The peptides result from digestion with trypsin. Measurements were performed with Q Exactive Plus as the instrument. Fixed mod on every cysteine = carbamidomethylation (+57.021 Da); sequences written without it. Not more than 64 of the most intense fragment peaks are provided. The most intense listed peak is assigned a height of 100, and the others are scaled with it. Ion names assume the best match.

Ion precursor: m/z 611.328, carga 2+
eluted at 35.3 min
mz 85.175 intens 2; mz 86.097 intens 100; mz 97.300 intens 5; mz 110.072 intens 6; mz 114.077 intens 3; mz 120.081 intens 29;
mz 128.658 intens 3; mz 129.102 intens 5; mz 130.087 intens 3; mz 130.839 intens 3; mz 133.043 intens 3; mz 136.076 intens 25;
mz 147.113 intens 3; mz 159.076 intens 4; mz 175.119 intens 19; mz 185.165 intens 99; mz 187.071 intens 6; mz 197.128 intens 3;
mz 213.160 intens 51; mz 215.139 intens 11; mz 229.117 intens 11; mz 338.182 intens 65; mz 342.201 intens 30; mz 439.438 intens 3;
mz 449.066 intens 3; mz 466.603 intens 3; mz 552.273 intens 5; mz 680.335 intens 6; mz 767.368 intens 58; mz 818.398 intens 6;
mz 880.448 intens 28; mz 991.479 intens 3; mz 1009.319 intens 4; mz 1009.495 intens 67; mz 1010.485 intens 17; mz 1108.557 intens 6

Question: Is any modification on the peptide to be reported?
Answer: No, there is none to report.

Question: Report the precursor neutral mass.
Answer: 1220.641 Da. Working: subtract the proton mass 1.00728 from the m/z, then multiply by 2.

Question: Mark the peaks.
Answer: [(175.12, "y1"), (338.18, "y2"), (552.27, "y4"), (680.34, "y5"), (767.37, "y6"), (880.45, "y7"), (1009.50, "y8"), (1108.56, "y9"), (213.16, "b2"), (342.20, "b3"), (991.48, "y8-H2O"), (185.17, "a2"), (229.12, "internal-VE"), (86.10, "imm(L/I)"), (136.08, "imm(Y)")]

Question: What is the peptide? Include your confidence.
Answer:
- IVEISQVDYR | 99%

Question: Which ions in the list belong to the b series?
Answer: b2 and b3.